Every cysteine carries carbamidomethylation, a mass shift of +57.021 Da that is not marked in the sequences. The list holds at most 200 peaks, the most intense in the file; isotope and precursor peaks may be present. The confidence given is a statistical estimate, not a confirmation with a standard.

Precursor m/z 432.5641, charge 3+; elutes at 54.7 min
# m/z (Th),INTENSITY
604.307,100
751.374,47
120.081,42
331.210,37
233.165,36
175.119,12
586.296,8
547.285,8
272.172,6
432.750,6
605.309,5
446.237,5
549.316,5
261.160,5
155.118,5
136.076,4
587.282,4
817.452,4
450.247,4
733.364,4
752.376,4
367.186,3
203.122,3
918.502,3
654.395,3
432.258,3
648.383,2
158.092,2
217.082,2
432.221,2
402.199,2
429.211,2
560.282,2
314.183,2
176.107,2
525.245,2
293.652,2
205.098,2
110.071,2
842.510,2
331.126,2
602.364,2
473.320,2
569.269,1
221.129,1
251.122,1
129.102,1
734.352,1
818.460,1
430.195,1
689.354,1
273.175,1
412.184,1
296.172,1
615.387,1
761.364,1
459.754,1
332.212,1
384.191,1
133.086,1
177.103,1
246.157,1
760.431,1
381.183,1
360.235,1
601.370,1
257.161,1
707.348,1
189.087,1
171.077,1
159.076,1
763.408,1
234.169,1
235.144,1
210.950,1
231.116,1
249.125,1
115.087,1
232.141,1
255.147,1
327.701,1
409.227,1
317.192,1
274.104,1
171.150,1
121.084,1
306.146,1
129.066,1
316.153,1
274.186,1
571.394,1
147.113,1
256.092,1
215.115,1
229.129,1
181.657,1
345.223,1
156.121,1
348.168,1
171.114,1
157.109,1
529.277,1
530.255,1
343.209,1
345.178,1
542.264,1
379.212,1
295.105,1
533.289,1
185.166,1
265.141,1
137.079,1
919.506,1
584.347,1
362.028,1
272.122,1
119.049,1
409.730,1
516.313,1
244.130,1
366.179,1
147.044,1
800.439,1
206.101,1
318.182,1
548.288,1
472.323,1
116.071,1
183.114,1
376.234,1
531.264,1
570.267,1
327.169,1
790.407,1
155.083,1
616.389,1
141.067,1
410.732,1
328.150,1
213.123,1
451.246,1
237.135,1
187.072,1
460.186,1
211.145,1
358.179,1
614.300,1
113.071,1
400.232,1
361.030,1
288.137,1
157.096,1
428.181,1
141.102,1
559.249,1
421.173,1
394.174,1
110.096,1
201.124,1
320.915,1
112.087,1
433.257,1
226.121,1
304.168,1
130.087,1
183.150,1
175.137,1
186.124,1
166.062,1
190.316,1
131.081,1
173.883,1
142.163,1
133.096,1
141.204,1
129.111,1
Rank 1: VMFTGGTEIGRK
Confidence: fairly confident
Formula: C56H94N16O17S
Matched intensity: 14%
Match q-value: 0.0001
Protein match: Aldehyde dehydrogenase (Rv0147, P96824)
Protein positions: 228-239
Measured neutral mass: 1294.670 Da
Order not fixed by the main ion series: V1-M2, G6-T7, G10-R11
Fragment matches: 147.113: y_1; 360.235: y_3; 473.320: y_4; 602.364: y_5; 760.431: y_7; 817.452: y_8; 409.227: y_8(2+); 918.502: y_9; 459.754: y_9(2+); 533.289: y_10(2+); 231.116: b_2; 129.102: y_1-18; 130.087: y_1-17; 343.209: y_3-17; 584.347: y_5-18; 203.122: a_2; 112.087: R-17 immonium; 120.081: F immonium; 121.084: F immonium M+1; 409.730: y_8(2+) M+1; 818.460: y_8 M+1; 919.506: y_9 M+1
Further peaks fit a co-eluting peptide: TDVVAFGR (2+, m/z 432.73): 175.119: y_1; 217.082: b_2; 232.141: y_2; 316.153: b_3; 379.212: y_3; 450.247: y_4; 549.316: y_5; 648.383: y_6; 763.408: y_7

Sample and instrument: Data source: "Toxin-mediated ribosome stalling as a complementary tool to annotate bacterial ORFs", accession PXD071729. The sample comes from Mycobacterium tuberculosis H37Rv. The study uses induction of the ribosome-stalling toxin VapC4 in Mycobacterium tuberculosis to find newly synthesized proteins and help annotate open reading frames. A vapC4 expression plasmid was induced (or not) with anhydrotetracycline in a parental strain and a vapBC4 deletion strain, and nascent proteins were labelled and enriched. Protein cleavage by trypsin. The peptides were measured on Orbitrap Eclipse.